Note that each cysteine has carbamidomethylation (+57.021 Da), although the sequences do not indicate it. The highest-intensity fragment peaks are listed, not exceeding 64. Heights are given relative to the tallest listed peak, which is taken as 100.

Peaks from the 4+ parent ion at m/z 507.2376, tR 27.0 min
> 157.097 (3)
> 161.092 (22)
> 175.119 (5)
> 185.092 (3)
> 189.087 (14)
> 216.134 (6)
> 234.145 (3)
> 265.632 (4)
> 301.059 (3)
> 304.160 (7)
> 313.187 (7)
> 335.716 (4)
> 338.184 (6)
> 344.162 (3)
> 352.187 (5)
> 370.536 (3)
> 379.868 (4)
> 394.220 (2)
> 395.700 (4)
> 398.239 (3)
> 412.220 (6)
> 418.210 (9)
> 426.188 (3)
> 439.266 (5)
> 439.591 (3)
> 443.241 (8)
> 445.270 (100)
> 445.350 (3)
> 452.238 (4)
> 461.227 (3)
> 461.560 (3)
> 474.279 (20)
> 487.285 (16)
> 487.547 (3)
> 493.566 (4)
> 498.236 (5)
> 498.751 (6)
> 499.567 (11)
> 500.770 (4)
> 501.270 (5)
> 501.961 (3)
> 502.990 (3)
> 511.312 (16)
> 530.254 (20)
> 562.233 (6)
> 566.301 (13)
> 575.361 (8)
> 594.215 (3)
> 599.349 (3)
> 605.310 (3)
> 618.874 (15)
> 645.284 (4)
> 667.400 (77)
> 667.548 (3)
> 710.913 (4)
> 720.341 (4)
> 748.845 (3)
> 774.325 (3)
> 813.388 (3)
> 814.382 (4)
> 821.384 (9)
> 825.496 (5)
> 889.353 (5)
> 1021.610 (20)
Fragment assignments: 175.119 is y1; 265.632 is y4(2+); 304.160 is y2; 338.184 is int HSL; 352.187 is b7(2+); 379.868 is b11(3+); 394.220 is b4-H2O; 395.700 is b8(2+); 418.210 is b12(3+); 426.188 is y15(4+); 443.241 is b9-H2O(2+); 452.238 is b9(2+); 461.227 is b13(3+); 461.560 is b13(3+) isotope; 487.547 is y12(3+); 499.567 is b14(3+); 500.770 is b10(2+); 501.270 is b10(2+) isotope; 502.990 is precursor-NH3(4+); 530.254 is y4; 562.233 is y9(2+); 566.301 is b6; 594.215 is int PHDED; 645.284 is y5; 748.845 is b14(2+); 774.325 is y6; 889.353 is y7
Best hit: ARPSPGHSLPHDEDPEER
Confidence in the match: secure
Lower-ranked matches: none
Modified residues: none
Precursor error: -4.3 ppm
Backbone bonds with an ion: 12 of 17
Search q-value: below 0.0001
Measured neutral mass: 2024.921 Da

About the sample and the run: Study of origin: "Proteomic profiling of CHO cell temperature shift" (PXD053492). The sample comes from Cricetulus griseus. Cells were lysed in RIPA buffer with sonication, then digested with trypsin by semi-automated SP3. Peptides were separated by nano C18 reversed-phase LC with a 150 min gradient and analysed by Orbitrap DDA (top 20 HCD) in positive mode. Conditions of this sample: strain: CHO-K1 (monoclonal antibody producing); material: cells; medium: SFM-II; treatment: 37 °C (no shift). The protease here was trypsin. Instrument used: Orbitrap Eclipse. Fragmentation used: HCD.